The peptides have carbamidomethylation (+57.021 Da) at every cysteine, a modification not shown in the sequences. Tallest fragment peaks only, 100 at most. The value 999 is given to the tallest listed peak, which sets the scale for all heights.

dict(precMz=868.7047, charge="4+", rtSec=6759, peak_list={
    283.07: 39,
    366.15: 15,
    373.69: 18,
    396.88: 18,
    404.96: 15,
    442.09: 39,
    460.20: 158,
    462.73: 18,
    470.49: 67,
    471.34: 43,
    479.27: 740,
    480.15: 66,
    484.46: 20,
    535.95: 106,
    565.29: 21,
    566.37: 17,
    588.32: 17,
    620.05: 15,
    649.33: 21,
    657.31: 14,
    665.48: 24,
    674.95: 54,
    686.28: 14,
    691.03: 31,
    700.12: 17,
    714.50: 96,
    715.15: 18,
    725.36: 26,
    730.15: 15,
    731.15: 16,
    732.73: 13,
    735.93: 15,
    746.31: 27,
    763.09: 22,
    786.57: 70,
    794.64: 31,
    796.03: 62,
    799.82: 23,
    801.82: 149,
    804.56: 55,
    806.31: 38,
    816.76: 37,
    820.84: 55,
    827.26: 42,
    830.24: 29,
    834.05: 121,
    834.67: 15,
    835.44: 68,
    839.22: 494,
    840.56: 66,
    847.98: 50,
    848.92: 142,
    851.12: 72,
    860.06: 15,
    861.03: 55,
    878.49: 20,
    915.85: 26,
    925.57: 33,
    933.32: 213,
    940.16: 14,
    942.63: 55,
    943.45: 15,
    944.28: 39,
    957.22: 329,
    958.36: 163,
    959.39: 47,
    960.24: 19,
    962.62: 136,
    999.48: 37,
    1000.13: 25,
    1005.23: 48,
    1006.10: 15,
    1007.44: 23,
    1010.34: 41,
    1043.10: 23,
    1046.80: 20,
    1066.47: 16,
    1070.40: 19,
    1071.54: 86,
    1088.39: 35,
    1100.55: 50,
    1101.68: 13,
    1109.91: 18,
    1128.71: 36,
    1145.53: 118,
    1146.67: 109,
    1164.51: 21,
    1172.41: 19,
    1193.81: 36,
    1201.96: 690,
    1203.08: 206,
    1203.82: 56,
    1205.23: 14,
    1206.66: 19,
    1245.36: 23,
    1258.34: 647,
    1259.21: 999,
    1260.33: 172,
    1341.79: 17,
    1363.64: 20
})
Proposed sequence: IETELRDICNDVLSLLEKFLIPNASQPESK, confident, 99%
Theoretical neutral mass: 3470.7967 Da
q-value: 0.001
Measured neutral mass: 3470.790 Da
Residues the ladder does not order: I1-L15, L16-K18, P22-N23, P27-K30
Fragment assignments: y4 = 460.20, y7 = 746.31, y9 = 957.22, y9^2+ = 479.27, y10^2+ = 535.95, y15^2+ = 851.12, b18^2+ = 1071.54, b19^2+ = 1145.53, b20^2+ = 1201.96, b20^3+ = 801.82, b21^2+ = 1258.34, b21^3+ = 839.22, b24^3+ = 933.32, b25^3+ = 962.62, b6-NH3 = 725.36, a6 = 714.50, y9 isotope = 958.36

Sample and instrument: enzyme=trypsin. Method used for fragmentation: CID. Fragment tolerance: 0.5 m/z.